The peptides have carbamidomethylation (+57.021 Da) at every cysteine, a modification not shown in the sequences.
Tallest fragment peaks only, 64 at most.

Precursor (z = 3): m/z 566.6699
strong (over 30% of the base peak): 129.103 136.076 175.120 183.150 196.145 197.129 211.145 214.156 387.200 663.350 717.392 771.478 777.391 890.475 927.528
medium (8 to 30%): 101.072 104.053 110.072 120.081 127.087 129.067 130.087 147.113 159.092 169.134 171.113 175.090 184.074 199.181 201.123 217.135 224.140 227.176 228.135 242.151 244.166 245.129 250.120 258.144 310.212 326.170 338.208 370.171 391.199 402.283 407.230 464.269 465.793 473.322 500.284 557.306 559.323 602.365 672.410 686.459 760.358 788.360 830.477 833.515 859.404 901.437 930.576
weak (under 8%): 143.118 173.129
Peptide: LGYKPLVPLDEAVKR - 0.99
Formula: C79H132N20O21
Mass error: +0.2 ppm
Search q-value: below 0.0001
Stretches of unproven order: L1-G2, Y3-P5, V13-K14
Peak identities: 136.076 (imm Y) | 143.118 (a2) | 171.113 (b2) | 175.120 (y1) | 310.212 (internal PLV) | 326.170 (internal PLD) | 402.283 (y3) | 407.230 (y7-17(2+)) | 464.269 (y8(2+)) | 473.322 (y4) | 559.323 (b5) | 602.365 (y5) | 672.410 (b6) | 717.392 (y6) | 771.478 (b7) | 830.477 (y7) | 927.528 (y8)

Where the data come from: Sample source (organism): Neurospora crassa. Recorded for this sample: strain: FGSC 2489; genotype: wild type; medium: Vogel's salts, pre-grown on 2% sucrose; treatment: D-xylose; dose: 2 mM; time: 2 minute. The proteins had been digested by trypsin. Note that the instrument was Q Exactive.